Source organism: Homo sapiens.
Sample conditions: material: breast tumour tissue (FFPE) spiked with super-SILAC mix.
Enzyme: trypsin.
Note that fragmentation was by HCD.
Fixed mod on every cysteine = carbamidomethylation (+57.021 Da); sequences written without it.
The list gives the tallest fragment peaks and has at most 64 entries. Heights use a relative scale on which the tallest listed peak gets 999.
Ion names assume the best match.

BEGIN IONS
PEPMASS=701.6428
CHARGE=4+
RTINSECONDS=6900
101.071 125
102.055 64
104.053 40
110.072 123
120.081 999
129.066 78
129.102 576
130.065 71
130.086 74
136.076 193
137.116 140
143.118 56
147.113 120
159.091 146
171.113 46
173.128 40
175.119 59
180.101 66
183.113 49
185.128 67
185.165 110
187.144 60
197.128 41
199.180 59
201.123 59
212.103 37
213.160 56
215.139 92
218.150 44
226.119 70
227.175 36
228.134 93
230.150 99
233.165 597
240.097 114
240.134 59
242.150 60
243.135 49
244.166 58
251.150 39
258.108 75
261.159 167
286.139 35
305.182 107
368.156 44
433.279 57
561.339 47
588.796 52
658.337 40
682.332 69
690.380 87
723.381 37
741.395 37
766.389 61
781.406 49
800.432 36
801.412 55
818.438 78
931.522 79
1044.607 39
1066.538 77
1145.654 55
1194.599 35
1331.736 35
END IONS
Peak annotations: 101.071 = imm Q | 102.055 = imm E | 120.081 = imm F | 129.102 = y1-H2O | 130.086 = y1-NH3 | 147.113 = y1 | 159.091 = imm W | 187.144 = int. TL-CO | 197.128 = int. TL-H2O | 199.180 = int. LL-CO | 201.123 = y2-NH3 | 215.139 = int. TL | 218.150 = y2 | 227.175 = int. LL | 230.150 = int. TK | 233.165 = a2 | 240.097 = int. EQ-H2O | 242.150 = int. LQ | 243.135 = int. LE | 258.108 = int. EQ | 261.159 = b2 | 305.182 = y3 | 433.279 = y4 | 561.339 = y5 | 690.380 = y6 | 800.432 = y7-H2O | 801.412 = y7-NH3 | 818.438 = y7 | 931.522 = y8 | 1044.607 = y9 | 1145.654 = y10 | 1331.736 = y11
Putative peptide: FLEQQNKLLETKWTLLQEQKSAK
Confidence in the match: secure
Elemental formula: C127H207N33O38
Theoretical neutral mass: 2802.5280 Da
Error: +5.0 ppm
Share of listed intensity explained: 67%
Protein's organism: Homo sapiens
Stretches of unproven order: F1-L2, E3-K12